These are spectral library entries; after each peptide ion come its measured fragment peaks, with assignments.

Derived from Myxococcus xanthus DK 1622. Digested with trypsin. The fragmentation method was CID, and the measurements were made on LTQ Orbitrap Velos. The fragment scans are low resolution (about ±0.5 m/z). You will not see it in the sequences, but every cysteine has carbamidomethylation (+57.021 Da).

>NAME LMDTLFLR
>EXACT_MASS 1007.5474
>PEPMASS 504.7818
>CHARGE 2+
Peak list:
peak(169.10, 15.7)
peak(199.28, 1.8)
peak(217.10, 20.4) "a2+"
peak(228.22, 2.8)
peak(245.13, 18.1) "b2+"
peak(246.15, 2.1)
peak(261.23, 2.0)
peak(277.14, 3.9)
peak(288.40, 4.9) "y2+"
peak(341.25, 2.8)
peak(358.15, 1.8)
peak(360.18, 10.2) "b3+"
peak(361.29, 2.6) "b3+ isotope"
peak(373.95, 4.9)
peak(375.31, 2.0)
peak(390.44, 2.6)
peak(391.39, 3.0)
peak(392.42, 2.1)
peak(408.43, 1.8)
peak(419.29, 1.7)
peak(430.43, 2.0)
peak(433.25, 1.9)
peak(435.34, 26.4) "y3+"
peak(436.49, 3.3) "y3+ isotope"
peak(443.28, 2.5) "b4-H2O+"
peak(448.08, 3.1)
peak(459.34, 3.3)
peak(460.31, 3.0)
peak(461.24, 8.7) "b4+"
peak(462.31, 2.3) "b4+ isotope"
peak(469.24, 1.9)
peak(476.30, 5.6)
peak(477.27, 6.5)
peak(482.15, 1.9)
peak(486.31, 11.6)
peak(487.25, 17.4)
peak(488.37, 4.3)
peak(490.45, 3.5)
peak(495.02, 1.9)
peak(495.81, 20.6) "p-H2O++"
peak(496.50, 4.6)
peak(548.41, 8.9) "y4+"
peak(549.56, 2.7) "y4+ isotope"
peak(556.36, 3.0) "b5-H2O+"
peak(574.39, 11.6) "b5+"
peak(606.37, 1.7)
peak(643.87, 2.7)
peak(649.49, 14.7) "y5+"
peak(650.45, 4.2) "y5+ isotope"
peak(700.15, 1.9)
peak(703.46, 2.0) "b6-H2O+"
peak(721.43, 4.7) "b6+"
peak(746.54, 4.8) "y6-H2O+"
peak(747.50, 5.2) "y6-NH3+"
peak(764.51, 100.0) "y6+"
peak(765.52, 23.9) "y6+ isotope"
peak(779.65, 2.0)
peak(780.69, 2.4)
peak(795.41, 2.2)
peak(796.59, 2.4)
peak(834.58, 3.2) "b7+"
peak(895.60, 7.1) "y7+"
peak(896.86, 2.9)
peak(909.57, 1.9)
P(correct): 99%